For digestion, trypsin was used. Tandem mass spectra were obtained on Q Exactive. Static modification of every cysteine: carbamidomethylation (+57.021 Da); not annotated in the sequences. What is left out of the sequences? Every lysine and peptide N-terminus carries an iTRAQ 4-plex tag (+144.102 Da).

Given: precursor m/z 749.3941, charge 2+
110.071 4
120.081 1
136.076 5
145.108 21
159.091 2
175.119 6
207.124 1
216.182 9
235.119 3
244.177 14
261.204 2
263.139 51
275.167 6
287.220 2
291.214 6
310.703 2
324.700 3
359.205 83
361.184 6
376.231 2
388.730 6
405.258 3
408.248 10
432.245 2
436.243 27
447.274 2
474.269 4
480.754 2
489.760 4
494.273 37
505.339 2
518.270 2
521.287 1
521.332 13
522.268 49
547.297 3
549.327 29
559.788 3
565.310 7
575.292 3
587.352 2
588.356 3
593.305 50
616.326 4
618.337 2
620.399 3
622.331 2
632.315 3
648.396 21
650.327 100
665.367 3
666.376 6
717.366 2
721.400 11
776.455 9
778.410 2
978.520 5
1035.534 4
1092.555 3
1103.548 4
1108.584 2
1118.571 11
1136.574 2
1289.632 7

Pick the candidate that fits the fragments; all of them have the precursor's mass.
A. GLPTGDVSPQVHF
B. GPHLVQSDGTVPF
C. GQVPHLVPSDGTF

B = GPHLVQSDGTVPF.

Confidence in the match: firm
Explained peaks:
m/z 110.07: immonium H
m/z 120.08: immonium F
m/z 145.11: intact tag
m/z 263.14: y2
m/z 388.73: b6++
m/z 408.25: a3
m/z 432.25: b7++
m/z 436.24: b3
m/z 447.27: internal PHLV
m/z 480.75: b8-H2O++
m/z 489.76: b8++
m/z 518.27: b9++
m/z 521.33: a4
m/z 549.33: b4
m/z 559.79: b10-H2O++
m/z 620.40: a5
m/z 648.40: b5
m/z 776.46: b6
m/z 978.52: b8
m/z 1035.53: b9
m/z 1108.58: a10
m/z 1118.57: b10-H2O
m/z 1136.57: b10